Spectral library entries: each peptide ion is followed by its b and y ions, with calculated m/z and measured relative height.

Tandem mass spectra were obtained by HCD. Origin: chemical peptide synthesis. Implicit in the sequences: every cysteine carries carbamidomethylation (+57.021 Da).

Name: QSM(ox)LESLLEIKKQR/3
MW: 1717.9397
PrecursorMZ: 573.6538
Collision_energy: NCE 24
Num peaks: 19
175.119 3 y1
216.098 6 b2
280.187 2 y4²⁺
336.729 8 y5²⁺
363.133 2 b3
401.251 6 y6²⁺
431.272 6 y3
457.793 9 y7²⁺
514.335 8 y8²⁺
557.851 80 y9²⁺
559.367 6 y4
622.372 100 y10²⁺
672.452 3 y5
678.914 69 y11²⁺
752.432 27 y12²⁺
772.921 2 b13²⁺
795.948 18 y13²⁺
801.494 2 y6
914.578 1 y7

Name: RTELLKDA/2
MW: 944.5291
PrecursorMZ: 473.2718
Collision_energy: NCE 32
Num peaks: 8
205.082 17 y2
333.177 15 y3
387.199 19 b3
428.748 55 b7²⁺
446.261 2 y4
500.283 47 b4
613.367 100 b5
741.462 28 b6

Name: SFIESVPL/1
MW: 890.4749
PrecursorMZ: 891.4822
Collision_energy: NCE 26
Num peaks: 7
229.155 100 y2
235.108 30 b2
328.223 15 y3
348.192 62 b3
477.234 79 b4
564.266 60 b5
663.335 51 b6

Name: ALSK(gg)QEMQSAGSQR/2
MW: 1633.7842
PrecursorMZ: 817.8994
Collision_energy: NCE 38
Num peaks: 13
175.119 17 y1
185.128 14 b2
303.178 6 y2
390.210 10 y3
447.231 27 y4
518.268 25 y5
605.300 51 y6
733.359 41 y7
864.399 80 y8
993.442 89 y9
1121.500 100 y10
1363.638 7 y11
1450.670 12 y12

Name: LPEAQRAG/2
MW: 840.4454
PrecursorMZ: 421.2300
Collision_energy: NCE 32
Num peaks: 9
147.076 1 y2
211.144 4 b2
303.178 4 y3
340.187 2 b3
364.688 95 y7²⁺
431.236 10 y4
502.273 74 y5
631.316 100 y6
728.369 49 y7

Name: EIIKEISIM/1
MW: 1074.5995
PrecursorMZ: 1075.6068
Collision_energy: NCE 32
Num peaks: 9
243.134 51 b2
356.218 20 b3
484.313 25 b4
613.356 100 b5
720.396 22 y6
726.440 51 b6
813.472 22 b7
833.480 9 y7
926.556 14 b8

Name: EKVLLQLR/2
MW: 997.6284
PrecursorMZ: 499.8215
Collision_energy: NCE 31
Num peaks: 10
175.119 9 y1
258.145 9 b2
288.203 8 y2
357.213 23 b3
416.262 27 y3
435.300 9 y7²⁺
470.297 3 b4
529.346 56 y4
642.430 97 y5
741.498 100 y6

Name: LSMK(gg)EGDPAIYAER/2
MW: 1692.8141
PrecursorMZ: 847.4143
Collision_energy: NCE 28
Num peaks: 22
175.119 6 y1
201.123 4 b2
304.162 5 y2
375.199 14 y3
538.262 35 y4
574.302 17 b4
651.346 9 y5
681.836 33 y11²⁺
703.344 14 b5
722.383 3 y6
747.356 39 y12²⁺
760.366 4 b6
790.872 21 y13²⁺
819.436 100 y7
875.393 23 b7
934.463 13 y8
991.484 69 y9
1043.483 4 b9
1120.527 66 y10
1156.567 10 b10
1319.630 5 b11
1362.665 9 y11